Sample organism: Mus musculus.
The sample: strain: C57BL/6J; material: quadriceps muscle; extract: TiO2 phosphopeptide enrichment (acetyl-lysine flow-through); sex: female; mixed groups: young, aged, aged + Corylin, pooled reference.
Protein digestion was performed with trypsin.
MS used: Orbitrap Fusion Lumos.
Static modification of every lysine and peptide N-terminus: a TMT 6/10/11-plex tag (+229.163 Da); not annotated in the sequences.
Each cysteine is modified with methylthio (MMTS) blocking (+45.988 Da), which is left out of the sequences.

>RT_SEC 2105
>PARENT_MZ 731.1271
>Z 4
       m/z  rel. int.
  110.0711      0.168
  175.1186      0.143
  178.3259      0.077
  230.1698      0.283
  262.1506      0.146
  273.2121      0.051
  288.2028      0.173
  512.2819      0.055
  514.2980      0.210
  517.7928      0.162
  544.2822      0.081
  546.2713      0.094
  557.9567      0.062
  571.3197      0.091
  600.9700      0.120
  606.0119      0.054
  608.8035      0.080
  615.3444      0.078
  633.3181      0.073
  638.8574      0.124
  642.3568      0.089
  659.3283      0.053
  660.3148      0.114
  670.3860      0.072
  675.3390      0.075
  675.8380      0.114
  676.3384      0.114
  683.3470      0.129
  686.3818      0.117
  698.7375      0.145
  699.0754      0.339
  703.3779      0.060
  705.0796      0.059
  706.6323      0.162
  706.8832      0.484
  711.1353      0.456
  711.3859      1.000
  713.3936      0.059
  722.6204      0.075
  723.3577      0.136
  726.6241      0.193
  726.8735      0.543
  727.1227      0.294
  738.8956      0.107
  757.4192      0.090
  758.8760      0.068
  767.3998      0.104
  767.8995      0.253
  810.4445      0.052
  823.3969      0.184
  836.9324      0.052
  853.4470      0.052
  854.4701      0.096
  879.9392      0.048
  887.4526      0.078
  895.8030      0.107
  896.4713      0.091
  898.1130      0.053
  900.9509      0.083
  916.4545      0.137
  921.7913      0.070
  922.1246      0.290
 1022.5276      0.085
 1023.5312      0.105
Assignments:
175.1186	y1
262.1506	y2
517.7928	y7(2+)
638.8574	y9(2+)
703.3779	y10(2+)
738.8956	y11(2+)
853.4470	y13(2+)
544.2822	b4(2+)
608.8035	b5(2+)
659.3283	b6(2+)
723.3577	b7(2+)
758.8760	b8(2+)
823.3969	b9(2+)
879.9392	b10(2+)
887.4526	b16(3+)
916.4545	b17(3+)
706.6323	p-H3PO4(4+)
726.6241	p-H2O(4+)
726.8735	p-NH3(4+)
230.1698	tag ion
706.8832	p-H3PO4(4+) 13C
727.1227	p-NH3(4+) 13C
Proposed sequence: QKY[+79.9663]EETQAELEASQKESR
Est. probability: 99%
PTMs: phosphorylation on Y3
Formula: C113[13C]12H205N29[15N]3O45P
Precursor error: +0.2 ppm
Cleavages seen: 10 of 17
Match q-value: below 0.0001
Source protein: Myosin-4 (Myh4, Q5SX39)
Organism: Mus musculus
Residues the ladder does not order: Q1-E4, A12-E16